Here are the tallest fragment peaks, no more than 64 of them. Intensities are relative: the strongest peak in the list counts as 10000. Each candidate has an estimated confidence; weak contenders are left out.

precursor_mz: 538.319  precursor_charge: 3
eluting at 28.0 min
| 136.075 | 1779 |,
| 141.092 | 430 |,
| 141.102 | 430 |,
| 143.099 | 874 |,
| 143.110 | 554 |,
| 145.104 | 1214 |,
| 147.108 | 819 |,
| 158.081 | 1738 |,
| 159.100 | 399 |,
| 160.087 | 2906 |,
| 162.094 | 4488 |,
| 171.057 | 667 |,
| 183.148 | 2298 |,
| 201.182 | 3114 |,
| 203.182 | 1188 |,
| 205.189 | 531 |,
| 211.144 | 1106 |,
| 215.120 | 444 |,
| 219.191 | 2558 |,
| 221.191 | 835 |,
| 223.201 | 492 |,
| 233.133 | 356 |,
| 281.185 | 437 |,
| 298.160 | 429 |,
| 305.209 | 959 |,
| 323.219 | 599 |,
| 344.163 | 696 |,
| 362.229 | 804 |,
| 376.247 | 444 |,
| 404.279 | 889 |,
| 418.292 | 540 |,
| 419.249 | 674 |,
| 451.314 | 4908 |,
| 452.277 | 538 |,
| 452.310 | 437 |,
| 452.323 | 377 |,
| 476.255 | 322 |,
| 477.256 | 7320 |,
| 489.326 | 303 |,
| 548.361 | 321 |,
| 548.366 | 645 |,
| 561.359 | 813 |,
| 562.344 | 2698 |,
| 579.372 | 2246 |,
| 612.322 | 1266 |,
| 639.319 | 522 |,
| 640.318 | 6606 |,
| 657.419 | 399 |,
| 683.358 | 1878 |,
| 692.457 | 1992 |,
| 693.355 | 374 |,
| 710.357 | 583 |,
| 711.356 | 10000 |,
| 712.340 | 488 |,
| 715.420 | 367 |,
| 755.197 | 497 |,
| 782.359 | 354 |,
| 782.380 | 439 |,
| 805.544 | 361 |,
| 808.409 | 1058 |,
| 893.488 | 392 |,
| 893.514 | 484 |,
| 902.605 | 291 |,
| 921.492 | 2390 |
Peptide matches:
* [iTRAQ8plex]-GDYAPILQK[iTRAQ8plex] (0.50)
* [iTRAQ8plex]-GDYAPIIQK[iTRAQ8plex] (0.50)
These differ only by I and L, which have the same mass.
Interpreted peaks (best match): 136.075 is imm. Y; 183.148 is int. PI-CO; 211.144 is int. PI; 305.209 is whole tag; 362.229 is b1; 451.314 is y1; 477.256 is b2; 561.359 is y2-H2O; 562.344 is y2-NH3; 579.372 is y2; 612.322 is a3; 640.318 is b3; 683.358 is a4; 692.457 is y3; 693.355 is b4-H2O; 711.356 is b4; 805.544 is y4; 808.409 is b5; 902.605 is y5; 921.492 is b6

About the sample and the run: The sample material stems from Mus musculus. The sample: material: cultured fibroblast cells; time: 24 h treatment; medium: DMEM with 10% fetal bovine serum; mixed in run: normal NIH-3T3 and Ras-transformed NIH-3T3 cells treated with vehicle (DMSO), geldanamycin, PU-H71 or pochoxime A. Enzyme used for proteolysis: trypsin. The measurements were made on TripleTOF 5600.